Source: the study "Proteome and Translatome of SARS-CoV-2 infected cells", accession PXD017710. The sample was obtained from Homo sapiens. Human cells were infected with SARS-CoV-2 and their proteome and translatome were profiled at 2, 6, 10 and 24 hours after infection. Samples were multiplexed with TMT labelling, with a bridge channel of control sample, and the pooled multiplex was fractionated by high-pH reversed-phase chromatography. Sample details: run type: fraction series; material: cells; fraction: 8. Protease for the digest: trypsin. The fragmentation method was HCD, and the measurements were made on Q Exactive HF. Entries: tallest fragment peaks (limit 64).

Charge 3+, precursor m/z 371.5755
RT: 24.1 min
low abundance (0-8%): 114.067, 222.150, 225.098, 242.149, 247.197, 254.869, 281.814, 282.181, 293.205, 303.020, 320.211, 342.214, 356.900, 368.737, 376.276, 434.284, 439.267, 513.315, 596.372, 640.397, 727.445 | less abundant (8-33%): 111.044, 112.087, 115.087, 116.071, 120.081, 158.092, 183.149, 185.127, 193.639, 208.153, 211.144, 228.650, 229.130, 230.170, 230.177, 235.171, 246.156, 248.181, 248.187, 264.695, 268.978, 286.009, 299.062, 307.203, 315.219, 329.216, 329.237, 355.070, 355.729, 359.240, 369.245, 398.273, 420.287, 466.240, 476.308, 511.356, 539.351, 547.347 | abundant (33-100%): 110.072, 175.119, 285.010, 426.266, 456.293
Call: (tmt)-RGLTPLAR
Assignment confidence: 0.99
Intensity explained: 38% | Protein's organism: Homo sapiens | Neutral mass: 1111.705 Da | Residues the ladder does not order: L3-T4
Labelled peaks:
175.119  y1
246.156  y2
359.240  y3
456.293  y4
228.650  y4(2+)
727.445  y7
193.639  b1(2+)
222.150  b2(2+)
329.216  b4(2+)
434.284  b6(2+)
158.092  y1-17
229.130  y2-17
342.214  y3-17
439.267  y4-17
426.266  b2-17
539.351  b3-17
640.397  b4-17
320.211  b4-18(2+)
368.737  b5-18(2+)
282.181  int(PLA)
112.087  imm(R-17)
230.170  cleaved tag